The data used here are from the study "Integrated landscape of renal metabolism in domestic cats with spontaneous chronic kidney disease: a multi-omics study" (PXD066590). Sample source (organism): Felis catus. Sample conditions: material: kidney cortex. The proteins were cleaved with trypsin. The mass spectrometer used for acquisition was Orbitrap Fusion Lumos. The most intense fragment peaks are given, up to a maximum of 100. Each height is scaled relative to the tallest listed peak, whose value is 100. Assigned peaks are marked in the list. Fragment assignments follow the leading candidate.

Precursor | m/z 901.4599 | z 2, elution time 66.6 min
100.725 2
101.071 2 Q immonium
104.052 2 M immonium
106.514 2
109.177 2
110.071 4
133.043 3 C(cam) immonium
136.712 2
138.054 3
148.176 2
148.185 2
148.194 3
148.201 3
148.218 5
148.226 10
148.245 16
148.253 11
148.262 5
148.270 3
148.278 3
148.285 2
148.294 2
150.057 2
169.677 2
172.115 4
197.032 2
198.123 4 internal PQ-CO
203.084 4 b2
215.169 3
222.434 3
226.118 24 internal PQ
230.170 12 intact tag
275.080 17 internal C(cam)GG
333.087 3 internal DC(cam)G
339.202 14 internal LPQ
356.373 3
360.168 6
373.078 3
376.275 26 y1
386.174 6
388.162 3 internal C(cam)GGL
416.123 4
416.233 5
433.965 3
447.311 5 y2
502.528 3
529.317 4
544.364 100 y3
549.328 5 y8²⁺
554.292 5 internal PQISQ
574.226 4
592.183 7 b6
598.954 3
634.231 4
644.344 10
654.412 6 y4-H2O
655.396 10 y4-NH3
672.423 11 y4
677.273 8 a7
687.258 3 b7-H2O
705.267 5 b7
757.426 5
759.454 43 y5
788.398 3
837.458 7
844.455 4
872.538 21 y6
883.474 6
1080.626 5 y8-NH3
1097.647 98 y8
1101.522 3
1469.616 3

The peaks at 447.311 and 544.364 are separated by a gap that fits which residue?
That is a gap of 97.053, so it matches proline (P) (residue mass 97.053).

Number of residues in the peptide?
15 amino acid residues.

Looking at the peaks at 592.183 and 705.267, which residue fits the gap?
The gap is 113.084, which matches leucine or isoleucine (L/I), residue mass 113.084.

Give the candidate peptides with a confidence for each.
MADC(cam)GGLPQISQPAK(tmt)
Estimated confidence: 99%

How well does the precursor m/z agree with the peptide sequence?
Compared with the calculated m/z (901.4605), the error amounts to -0.7 ppm.

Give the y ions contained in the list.
y1, y2, y3, y4, y5, y6 and y8.